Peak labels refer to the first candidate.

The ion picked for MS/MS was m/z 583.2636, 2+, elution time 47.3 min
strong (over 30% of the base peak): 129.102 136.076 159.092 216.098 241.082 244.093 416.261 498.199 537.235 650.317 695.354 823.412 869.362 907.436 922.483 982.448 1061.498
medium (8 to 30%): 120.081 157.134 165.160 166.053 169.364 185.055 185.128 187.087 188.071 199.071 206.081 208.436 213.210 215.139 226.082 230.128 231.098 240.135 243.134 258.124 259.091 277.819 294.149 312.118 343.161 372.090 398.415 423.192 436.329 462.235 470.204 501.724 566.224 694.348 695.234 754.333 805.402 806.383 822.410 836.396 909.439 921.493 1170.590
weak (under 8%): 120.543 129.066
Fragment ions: 166.053 -> y1 +M(ox); 294.149 -> y2 +K; 423.192 -> y3 +E; 537.235 -> y4 +N; 650.317 -> y5 +I; 836.396 -> y6 +W; 907.436 -> y7 +A; 259.091 -> b2 +EE; 241.082 -> b2-H2O; 312.118 -> b3-H2O; 498.199 -> b4-H2O; 231.098 -> a2; 159.092 -> immonium W
Candidate: EEAWINEKM(ox) (confidence 99%)
Modifications: oxidation on M9
Theoretical neutral mass: 1164.5121 Da
Explained intensity: 32%
Bonds covered: 7 of 8
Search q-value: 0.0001
Protein: Spectrin alpha chain, non-erythrocytic 1 (SPTAN1, Q13813)
Protein's organism: Homo sapiens
Neutral mass: 1164.513 Da
Further peaks fit a co-eluting peptide: NEVQYDQRL, charge 2, m/z 582.79; its peaks: 244.093 -> b2; 343.161 -> b3; 416.261 -> y3; 694.348 -> y5; 822.410 -> y6

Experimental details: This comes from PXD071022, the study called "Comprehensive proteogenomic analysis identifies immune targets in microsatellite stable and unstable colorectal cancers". The sample was sourced from Homo sapiens. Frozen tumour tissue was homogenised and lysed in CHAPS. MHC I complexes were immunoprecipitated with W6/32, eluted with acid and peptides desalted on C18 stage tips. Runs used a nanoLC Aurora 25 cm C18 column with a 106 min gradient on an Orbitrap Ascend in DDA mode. Sample details: material: primary tumor tissue (sigmoid colon); clinical group: colon adenocarcinoma; extract: HLA class I peptides (W6/32 immunoprecipitation). Prep note: protease digestion skipped. The mass spectrometer was Orbitrap Ascend.